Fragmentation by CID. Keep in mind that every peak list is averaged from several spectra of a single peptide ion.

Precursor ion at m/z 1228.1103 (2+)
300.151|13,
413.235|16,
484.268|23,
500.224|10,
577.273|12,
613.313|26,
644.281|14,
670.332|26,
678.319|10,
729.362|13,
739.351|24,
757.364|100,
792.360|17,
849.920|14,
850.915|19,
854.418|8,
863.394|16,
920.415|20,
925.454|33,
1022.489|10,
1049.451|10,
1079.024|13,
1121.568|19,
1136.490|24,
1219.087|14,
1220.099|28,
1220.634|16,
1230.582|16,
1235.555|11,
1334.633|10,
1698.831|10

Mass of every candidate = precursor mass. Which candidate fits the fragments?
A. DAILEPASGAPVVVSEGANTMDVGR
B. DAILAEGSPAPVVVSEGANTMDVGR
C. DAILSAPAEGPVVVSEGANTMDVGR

Chosen: B (DAILAEGSPAPVVVSEGANTMDVGR).

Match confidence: almost certain
Interpreted peaks: b3 = 300.15, b4 = 413.24, b5 = 484.27, y5 = 577.27, b6 = 613.31, b7 = 670.33, y6 = 678.32, a8 = 729.36, b8-H2O = 739.35, b8 = 757.36, y7 = 792.36, y17++ = 849.92, b9 = 854.42, y8 = 863.39, y9 = 920.42, b10 = 925.45, b11 = 1022.49, y10 = 1049.45, b12 = 1121.57, y11 = 1136.49, precursor-H2O++ = 1219.09, b13 = 1220.63, y12 = 1235.56, y13 = 1334.63, y17 = 1698.83